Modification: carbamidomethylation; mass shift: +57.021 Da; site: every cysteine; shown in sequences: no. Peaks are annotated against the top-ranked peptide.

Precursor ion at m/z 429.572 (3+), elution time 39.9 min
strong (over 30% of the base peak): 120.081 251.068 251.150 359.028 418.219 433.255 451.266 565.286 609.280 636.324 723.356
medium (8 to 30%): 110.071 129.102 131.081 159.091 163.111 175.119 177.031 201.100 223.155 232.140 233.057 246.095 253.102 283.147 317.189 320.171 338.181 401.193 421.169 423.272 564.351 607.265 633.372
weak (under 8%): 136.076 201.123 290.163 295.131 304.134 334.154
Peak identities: 175.119 = y1, 232.140 = y2, 418.219 = y3, 565.286 = y4, 283.147 = y4++, 636.324 = y5, 723.356 = y6, 251.150 = b2, 338.181 = b3, 451.266 = b4, 564.351 = b5, 401.193 = y3-NH3, 201.100 = y3-NH3++, 320.171 = b3-H2O, 433.255 = b4-H2O, 633.372 = b6-H2O, 317.189 = b6-H2O++, 223.155 = a2, 423.272 = a4, 201.123 = internal IS, 334.154 = internal FW, 110.071 = imm(H), 120.081 = imm(F), 159.091 = imm(W)
Suggested sequence: HISIISAFWGR, almost certain
Explained intensity: 67%
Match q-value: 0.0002

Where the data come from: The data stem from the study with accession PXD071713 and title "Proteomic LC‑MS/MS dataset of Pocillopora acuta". Biological source: Pocillopora acuta. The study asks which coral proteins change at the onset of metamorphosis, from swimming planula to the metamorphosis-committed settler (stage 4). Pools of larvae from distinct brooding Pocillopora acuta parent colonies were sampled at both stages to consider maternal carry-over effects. Recorded for this sample: material: whole larvae (pool of 10); time: stage 4 settler. Proteins were proteolysed with trypsin. The spectra come from Q Exactive HF, and fragmentation was by HCD.